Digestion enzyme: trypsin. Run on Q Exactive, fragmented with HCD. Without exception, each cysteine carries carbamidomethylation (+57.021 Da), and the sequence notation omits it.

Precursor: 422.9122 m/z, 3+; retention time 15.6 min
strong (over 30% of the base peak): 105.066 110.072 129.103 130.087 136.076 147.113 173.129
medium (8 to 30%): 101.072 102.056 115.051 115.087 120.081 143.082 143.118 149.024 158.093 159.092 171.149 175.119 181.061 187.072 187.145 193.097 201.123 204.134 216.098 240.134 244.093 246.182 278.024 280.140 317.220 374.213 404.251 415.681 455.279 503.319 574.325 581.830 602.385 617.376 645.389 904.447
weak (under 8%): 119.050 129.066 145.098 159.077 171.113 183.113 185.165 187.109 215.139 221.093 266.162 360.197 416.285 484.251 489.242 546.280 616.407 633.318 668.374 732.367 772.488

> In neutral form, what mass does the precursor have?
That works out to 1265.715 Da: (m/z − 1.00728) × 3.

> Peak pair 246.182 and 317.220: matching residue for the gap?
Gap of 71.038 observed, consistent with residue mass 71.037 for alanine (A).

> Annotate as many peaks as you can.
immonium Q 101.072, immonium H 110.072, y1-H2O 129.103, y1-NH3 130.087, y1 147.113, b2 216.098, y2 246.182, internal-AAH 280.140, y3 317.220, y4 416.285, y9²⁺ 455.279, y12-NH3²⁺ 581.830, y6 616.407, b7-H2O 633.318, y8 772.488

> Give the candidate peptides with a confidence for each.
SQAAHGVSIVAVK - 98%

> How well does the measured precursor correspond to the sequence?
m/z (calc) = 422.9103; error = +4.4 ppm.